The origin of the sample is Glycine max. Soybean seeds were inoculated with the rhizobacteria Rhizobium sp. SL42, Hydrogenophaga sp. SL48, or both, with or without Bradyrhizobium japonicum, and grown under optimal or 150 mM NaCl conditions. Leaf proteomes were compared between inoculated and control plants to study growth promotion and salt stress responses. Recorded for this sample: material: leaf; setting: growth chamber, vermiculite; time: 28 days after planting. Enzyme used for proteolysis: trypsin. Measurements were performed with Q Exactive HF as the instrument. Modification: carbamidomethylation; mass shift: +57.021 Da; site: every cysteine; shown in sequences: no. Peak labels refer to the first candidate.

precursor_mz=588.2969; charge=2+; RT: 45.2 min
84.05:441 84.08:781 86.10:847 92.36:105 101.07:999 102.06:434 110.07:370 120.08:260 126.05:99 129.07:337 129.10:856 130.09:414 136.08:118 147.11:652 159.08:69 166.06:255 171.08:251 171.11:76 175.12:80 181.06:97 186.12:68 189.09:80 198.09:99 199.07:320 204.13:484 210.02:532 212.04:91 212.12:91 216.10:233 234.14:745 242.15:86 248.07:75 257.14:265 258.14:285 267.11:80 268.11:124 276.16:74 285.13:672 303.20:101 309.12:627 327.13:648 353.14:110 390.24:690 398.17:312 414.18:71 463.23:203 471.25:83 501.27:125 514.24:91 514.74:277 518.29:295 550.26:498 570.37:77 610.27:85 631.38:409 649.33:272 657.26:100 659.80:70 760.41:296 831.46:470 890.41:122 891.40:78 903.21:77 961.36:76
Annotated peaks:
- immonium E-H2O, 84.05
- immonium K-NH3, 84.08
- immonium L/I, 86.10
- immonium Q, 101.07
- a1, 102.06
- y1-H2O, 129.10
- y1-NH3, 130.09
- y1, 147.11
- a2, 189.09
- b2-H2O, 199.07
- y2, 234.14
- b3-H2O, 327.13
- y4, 390.24
- b4-H2O, 398.17
- y9-H2O++, 471.25
- y5-NH3, 501.27
- y5, 518.29
- y6, 631.38
- y7, 760.41
- y8, 831.46
What it could be:
* ESQAELQGVSK, probability 0.99
Formula: C48H82N14O20 | Intensity explained: 54% | Cleavages seen: 7 of 10 | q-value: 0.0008 | Protein's organism: Glycine max | Precursor neutral mass: 1174.579 Da | Order taken from the database: E1-Q3, G8-V9